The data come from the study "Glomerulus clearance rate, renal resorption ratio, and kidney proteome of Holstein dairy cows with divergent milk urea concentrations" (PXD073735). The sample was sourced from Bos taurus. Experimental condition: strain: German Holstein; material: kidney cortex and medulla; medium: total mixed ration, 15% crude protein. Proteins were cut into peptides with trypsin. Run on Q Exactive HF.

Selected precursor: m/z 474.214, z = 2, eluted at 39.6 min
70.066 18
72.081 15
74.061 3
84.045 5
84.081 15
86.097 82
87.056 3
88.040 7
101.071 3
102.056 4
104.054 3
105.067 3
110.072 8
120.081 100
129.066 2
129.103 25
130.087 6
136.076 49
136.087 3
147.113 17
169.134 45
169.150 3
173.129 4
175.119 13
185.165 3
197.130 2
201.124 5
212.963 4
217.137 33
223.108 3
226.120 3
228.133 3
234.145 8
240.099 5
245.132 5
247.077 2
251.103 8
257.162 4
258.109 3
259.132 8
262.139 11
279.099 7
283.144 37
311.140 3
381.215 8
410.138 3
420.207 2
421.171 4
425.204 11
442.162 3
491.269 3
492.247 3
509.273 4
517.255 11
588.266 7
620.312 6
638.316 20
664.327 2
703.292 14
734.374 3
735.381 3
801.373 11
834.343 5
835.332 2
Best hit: LMDYYDK, 99%
Monoisotopic mass: 946.4106 Da | Explained intensity: 41% | Bond coverage: 6 of 6 | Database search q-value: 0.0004 | From protein: Malonate--CoA ligase ACSF3, mitochondrial (ACSF3, Q58DN7) | Protein positions: 301-307 | Order not shown by the fragments: none
Annotated peaks: 84.08 imm K-NH3; 86.10 imm L/I; 88.04 imm D; 104.05 imm M; 129.10 y1-H2O; 130.09 y1-NH3; 136.08 imm Y; 147.11 y1; 217.14 a2; 245.13 b2; 262.14 y2; 410.14 MDY internal; 425.20 y3; 442.16 DYY internal; 588.27 y4; 703.29 y5; 834.34 y6
Probable co-eluting peptide: FYEQFSK, 2+, precursor 474.73. Ions: 234.15 y2; 311.14 b2; 381.22 y3; 509.27 y4; 638.32 y5; 801.37 y6